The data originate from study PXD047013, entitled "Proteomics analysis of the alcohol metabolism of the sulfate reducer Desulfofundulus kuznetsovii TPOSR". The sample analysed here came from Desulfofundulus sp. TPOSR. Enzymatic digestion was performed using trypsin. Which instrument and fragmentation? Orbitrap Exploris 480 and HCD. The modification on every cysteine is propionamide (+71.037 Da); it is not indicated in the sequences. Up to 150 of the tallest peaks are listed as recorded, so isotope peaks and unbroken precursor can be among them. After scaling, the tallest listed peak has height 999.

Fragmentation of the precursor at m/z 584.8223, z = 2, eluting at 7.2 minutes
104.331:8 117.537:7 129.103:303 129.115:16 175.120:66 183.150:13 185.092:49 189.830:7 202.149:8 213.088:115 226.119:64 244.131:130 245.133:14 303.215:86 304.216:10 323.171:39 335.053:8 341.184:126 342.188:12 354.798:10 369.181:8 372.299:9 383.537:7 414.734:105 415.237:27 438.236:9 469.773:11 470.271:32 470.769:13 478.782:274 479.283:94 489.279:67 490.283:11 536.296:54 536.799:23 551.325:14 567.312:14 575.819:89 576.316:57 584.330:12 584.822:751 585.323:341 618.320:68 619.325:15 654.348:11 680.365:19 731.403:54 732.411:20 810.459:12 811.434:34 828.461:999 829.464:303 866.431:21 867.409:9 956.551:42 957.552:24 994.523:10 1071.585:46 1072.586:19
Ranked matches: {"PDKPIEGEKR": "firm"}
Molecular formula: C50H85N15O17; Theoretical neutral mass: 1167.6248 Da; Error: +4.5 ppm; Share of listed intensity explained: 90%; Precursor neutral mass: 1167.630 Da; Order taken from the database: G7-E8
Annotated peaks:
y7 828.461
precursor 2+ 584.822
precursor 2+ M+1 585.323
y7 M+1 829.464
y8 2+ 478.782
int DK 244.131
b3 341.184
b2 213.088
y7 2+ 414.734
y8 2+ M+1 479.283
precursor-H2O 2+ 575.819
y2 303.215
y5 618.320
y4 489.279
y1 175.120
precursor-H2O 2+ M+1 576.316
y6 731.403
y9 2+ 536.296
a2 185.092
y9 1071.585
y8 956.551
b3-H2O 323.171
y7-NH3 811.434
y8-NH3 2+ 470.271
y7 2+ M+1 415.237
y8 M+1 957.552
y9 2+ M+1 536.799
b8 866.431
y6 M+1 732.411
y9 M+1 1072.586
b6 680.365
imm. R 129.115
y5 M+1 619.325
b5 551.325
int DK M+1 245.133
y8-NH3 2+ M+1 470.769
b3 M+1 342.188
y8-H2O 2+ 469.773
int PIEGEK 654.348
y4 M+1 490.283
y2 M+1 304.216
b9 994.523
b4 438.236